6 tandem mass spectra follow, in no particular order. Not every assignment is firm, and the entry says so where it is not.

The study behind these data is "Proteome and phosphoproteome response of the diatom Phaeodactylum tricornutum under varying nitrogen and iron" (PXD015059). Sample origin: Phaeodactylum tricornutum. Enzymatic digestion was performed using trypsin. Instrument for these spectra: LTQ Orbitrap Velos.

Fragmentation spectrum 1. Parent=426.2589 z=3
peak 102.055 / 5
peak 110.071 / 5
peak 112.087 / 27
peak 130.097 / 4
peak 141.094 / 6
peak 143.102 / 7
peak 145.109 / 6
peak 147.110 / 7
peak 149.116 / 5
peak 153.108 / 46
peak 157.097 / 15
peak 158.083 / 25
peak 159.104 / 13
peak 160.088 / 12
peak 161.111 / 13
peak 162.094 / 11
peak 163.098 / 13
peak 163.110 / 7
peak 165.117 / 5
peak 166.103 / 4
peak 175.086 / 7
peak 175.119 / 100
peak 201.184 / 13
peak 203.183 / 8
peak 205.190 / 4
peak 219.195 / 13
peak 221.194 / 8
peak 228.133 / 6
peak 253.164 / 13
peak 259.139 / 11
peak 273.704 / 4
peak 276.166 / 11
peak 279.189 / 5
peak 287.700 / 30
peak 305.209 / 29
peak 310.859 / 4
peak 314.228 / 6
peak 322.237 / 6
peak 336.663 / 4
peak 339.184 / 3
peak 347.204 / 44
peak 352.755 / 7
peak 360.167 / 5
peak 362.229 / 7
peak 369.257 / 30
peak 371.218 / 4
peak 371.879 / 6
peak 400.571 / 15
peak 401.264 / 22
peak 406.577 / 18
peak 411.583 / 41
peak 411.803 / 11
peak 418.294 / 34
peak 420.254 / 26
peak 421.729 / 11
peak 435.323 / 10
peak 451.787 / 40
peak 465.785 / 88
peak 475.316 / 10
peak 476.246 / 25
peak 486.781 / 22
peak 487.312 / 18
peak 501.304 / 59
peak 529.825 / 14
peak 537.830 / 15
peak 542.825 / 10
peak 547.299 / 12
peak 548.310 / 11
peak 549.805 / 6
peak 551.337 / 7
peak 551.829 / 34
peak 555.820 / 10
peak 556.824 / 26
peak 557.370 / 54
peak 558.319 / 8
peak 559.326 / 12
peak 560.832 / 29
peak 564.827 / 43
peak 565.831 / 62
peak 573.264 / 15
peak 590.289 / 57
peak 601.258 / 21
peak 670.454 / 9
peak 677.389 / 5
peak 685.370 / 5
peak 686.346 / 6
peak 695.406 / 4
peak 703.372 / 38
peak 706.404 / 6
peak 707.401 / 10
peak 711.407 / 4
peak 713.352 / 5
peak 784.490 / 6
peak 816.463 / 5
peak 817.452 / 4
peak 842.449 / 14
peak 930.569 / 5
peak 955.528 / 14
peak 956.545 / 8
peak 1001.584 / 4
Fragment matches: none made
What it could be: unidentified

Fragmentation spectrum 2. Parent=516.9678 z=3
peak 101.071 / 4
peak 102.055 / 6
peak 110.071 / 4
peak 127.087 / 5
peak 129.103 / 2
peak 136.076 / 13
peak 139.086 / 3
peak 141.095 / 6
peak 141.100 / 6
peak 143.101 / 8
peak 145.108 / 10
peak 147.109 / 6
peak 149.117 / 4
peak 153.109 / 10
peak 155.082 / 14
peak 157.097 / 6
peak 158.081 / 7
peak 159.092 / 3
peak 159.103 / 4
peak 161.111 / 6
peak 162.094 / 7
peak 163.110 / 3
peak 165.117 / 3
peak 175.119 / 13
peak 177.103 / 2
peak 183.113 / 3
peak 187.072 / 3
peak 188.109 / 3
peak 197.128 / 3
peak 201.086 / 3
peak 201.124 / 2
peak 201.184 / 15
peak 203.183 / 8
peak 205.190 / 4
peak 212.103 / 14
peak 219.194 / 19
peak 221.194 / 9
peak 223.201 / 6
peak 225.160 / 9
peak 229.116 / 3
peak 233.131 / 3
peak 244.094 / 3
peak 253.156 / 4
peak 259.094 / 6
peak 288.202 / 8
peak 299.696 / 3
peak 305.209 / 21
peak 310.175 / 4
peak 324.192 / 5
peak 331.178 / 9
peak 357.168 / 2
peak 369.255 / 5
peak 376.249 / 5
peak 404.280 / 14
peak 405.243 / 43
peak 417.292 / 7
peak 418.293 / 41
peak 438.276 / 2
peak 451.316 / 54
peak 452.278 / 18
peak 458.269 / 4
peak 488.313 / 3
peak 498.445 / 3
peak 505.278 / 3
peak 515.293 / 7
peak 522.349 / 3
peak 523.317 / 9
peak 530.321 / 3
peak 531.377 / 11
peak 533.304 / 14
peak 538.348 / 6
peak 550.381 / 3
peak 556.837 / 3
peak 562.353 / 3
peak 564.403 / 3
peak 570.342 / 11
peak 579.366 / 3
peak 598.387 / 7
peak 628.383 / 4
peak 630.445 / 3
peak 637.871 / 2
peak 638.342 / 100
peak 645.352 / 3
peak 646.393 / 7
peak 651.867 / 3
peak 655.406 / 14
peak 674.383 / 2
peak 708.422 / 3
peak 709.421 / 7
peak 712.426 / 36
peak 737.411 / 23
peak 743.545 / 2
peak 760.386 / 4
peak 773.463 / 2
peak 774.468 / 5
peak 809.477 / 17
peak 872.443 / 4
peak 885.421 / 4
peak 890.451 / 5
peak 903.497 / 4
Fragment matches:
418.293 b(1)
305.209 cleaved tag
533.304 y(5)
175.119 y(1)
531.377 b(2)
288.202 y(2)
646.393 y(6)
515.293 y(5)-H2O
102.055 immonium E
774.468 b(4)
890.451 y(8)
101.071 immonium Q
903.497 b(5)
872.443 y(8)-H2O
628.383 y(6)-H2O
458.269 y(4)-H2O
What it could be:
  [+304.2054]-LLQDELGTSLR (probable, 90%)

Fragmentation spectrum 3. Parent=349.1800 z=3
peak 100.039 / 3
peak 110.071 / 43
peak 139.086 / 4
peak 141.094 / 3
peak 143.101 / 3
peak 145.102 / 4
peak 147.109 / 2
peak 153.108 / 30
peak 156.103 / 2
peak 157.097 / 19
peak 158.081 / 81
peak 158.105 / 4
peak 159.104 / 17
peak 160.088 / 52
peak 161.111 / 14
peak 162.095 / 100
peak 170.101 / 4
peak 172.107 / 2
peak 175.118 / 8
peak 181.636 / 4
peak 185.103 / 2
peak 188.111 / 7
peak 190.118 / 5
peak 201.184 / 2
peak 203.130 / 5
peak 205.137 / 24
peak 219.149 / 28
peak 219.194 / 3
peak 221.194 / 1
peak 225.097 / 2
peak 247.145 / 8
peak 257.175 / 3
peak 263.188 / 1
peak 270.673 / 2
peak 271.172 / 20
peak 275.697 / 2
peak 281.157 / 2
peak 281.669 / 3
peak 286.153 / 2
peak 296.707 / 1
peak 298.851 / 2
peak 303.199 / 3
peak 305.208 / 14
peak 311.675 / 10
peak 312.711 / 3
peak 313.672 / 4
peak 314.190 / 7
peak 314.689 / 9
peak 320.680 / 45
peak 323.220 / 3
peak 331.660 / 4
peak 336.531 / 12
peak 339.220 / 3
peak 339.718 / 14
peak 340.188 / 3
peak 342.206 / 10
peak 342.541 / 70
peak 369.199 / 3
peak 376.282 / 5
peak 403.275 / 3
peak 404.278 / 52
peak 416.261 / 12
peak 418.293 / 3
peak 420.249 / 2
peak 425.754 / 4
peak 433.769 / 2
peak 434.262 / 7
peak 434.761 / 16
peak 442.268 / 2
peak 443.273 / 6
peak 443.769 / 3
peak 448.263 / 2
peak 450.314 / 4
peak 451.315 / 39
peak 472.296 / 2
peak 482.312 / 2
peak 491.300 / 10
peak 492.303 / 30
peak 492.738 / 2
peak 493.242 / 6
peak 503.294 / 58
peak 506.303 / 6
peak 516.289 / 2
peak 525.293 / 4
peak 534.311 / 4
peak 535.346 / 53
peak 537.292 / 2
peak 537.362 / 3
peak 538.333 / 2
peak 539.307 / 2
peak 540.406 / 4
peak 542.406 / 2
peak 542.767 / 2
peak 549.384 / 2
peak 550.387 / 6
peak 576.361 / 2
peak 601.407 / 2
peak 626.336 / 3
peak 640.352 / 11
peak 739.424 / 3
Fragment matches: none made
What it could be: no confident match

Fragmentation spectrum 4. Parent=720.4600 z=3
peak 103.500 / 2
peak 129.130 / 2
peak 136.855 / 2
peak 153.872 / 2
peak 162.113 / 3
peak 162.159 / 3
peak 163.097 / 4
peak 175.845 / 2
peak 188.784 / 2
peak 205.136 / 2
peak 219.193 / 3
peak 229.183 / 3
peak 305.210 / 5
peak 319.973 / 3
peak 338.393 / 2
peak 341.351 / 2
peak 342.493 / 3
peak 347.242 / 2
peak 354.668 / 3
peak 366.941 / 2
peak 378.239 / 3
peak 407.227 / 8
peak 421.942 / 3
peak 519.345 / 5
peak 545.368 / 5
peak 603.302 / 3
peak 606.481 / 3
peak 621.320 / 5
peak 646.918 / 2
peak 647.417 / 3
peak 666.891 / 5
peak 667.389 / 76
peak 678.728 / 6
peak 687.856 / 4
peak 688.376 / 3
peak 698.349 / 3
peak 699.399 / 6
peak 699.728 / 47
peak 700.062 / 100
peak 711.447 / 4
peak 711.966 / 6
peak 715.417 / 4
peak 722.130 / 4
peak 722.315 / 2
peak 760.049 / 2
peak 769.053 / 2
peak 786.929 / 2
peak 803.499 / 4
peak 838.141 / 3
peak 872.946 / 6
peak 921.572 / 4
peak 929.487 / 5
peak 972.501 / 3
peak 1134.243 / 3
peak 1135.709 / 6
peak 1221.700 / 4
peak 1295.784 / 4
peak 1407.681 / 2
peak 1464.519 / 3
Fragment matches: none made
What it could be: none found

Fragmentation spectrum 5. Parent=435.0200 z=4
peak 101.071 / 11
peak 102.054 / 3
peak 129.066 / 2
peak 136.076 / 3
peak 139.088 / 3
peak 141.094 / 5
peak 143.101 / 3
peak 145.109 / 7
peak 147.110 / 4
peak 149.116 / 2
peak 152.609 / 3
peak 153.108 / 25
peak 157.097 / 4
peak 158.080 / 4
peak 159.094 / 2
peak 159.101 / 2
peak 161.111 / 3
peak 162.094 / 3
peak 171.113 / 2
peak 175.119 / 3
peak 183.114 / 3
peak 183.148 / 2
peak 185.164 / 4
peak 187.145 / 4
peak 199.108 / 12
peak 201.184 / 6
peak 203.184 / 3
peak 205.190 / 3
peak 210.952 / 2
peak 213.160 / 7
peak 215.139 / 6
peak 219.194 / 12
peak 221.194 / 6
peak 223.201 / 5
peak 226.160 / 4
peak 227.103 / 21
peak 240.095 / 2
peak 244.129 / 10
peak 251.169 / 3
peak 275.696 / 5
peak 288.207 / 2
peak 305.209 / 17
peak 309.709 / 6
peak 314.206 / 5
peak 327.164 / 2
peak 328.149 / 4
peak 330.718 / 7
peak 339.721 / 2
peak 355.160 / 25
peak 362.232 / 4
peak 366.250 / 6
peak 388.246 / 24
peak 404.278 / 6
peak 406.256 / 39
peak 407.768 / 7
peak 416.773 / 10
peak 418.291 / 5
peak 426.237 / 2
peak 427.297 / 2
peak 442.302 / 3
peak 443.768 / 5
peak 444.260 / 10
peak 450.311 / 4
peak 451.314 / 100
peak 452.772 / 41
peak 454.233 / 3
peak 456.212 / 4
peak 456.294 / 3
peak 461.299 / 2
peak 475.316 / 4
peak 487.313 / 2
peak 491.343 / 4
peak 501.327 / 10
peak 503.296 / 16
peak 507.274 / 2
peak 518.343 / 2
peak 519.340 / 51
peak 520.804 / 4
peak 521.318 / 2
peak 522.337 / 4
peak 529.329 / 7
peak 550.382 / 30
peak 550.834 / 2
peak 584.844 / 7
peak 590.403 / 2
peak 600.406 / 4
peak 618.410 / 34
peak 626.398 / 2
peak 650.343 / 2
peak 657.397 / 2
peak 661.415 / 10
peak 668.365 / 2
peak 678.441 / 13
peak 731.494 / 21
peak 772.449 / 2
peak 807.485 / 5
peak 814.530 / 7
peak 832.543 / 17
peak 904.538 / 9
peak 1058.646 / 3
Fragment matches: none made
What it could be: unassigned

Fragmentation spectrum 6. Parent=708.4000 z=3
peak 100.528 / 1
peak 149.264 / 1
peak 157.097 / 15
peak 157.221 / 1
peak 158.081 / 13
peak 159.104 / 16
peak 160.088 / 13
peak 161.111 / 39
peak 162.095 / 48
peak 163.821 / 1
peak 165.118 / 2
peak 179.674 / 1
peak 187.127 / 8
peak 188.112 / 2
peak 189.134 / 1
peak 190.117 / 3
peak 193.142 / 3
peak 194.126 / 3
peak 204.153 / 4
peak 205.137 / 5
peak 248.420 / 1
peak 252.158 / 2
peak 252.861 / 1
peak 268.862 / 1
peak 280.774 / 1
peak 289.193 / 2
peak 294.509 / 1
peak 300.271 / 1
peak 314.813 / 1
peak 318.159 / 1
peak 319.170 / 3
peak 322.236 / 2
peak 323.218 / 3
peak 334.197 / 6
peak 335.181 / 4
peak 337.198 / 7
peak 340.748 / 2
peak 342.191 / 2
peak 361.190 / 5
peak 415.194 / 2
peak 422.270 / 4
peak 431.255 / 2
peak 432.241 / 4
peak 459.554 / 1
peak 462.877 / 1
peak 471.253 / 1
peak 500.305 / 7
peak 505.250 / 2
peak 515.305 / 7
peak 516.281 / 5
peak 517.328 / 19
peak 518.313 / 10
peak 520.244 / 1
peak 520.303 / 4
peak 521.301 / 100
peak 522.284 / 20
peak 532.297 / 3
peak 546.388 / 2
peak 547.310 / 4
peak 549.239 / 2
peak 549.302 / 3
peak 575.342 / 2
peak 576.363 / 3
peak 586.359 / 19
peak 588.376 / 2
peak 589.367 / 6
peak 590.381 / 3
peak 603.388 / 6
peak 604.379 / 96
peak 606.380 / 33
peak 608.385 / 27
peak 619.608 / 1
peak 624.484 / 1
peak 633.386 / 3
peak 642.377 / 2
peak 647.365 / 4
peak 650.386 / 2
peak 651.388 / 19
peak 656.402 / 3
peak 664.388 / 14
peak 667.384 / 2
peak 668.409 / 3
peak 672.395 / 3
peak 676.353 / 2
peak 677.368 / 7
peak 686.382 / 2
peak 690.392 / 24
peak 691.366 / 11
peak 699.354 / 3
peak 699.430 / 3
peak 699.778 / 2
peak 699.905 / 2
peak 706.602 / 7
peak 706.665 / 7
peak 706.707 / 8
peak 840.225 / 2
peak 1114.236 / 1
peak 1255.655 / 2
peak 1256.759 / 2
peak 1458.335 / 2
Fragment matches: none made
What it could be: not identified